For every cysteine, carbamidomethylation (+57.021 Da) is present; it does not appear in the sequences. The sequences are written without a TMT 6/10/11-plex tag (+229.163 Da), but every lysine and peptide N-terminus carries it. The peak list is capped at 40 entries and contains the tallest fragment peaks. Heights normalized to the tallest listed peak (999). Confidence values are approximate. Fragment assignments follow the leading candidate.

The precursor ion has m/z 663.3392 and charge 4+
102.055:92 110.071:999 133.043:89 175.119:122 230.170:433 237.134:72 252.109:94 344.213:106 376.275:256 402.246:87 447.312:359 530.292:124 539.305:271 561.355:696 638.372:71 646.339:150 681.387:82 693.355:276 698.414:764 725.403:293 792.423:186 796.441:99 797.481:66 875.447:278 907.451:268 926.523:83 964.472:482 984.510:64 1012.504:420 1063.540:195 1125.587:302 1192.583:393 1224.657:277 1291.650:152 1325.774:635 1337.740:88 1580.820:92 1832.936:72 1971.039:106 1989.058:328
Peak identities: y1 +R at 175.119, y3 +NL at 402.246, y4 +H at 539.305, y5 +V at 638.372, y6 +S at 725.403, y7 +A at 796.441, b4 at 646.339, b6 +TQ at 875.447, b7 +H at 1012.504, b8 +L at 1125.587, b9 +V at 1224.657, b10 +L at 1337.740, b12 +NE at 1580.820, a7 at 984.510, E immonium at 102.055, H immonium at 110.071, C(cam) immonium at 133.043, cleaved tag at 230.170
Leading candidate: FGPDTQHLVLNENCASVHNLR
ID confidence: almost certain, 99%
Molecular formula: C111[13C]4H181N34[15N]O35S; Calculated mass: 2649.3285 Da; Mass error: -0.3 ppm; Cleavages seen: 13 of 20; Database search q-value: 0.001; Taxon: Homo sapiens; Neutral mass: 2649.328 Da; Residues the ladder does not order: F1-D4, T5-Q6, N11-E12, N13-C14, N19-L20

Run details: Organism: Homo sapiens. Conditions of this sample: material: esophageal biopsy; multiplexed: Barrett's esophagus, paired adjacent normal and non-Barrett's control biopsies. Digestion of the proteins employed trypsin. Measurements were performed with Q Exactive HF-X as the instrument. Note that fragments of known charge are reported as if singly charged.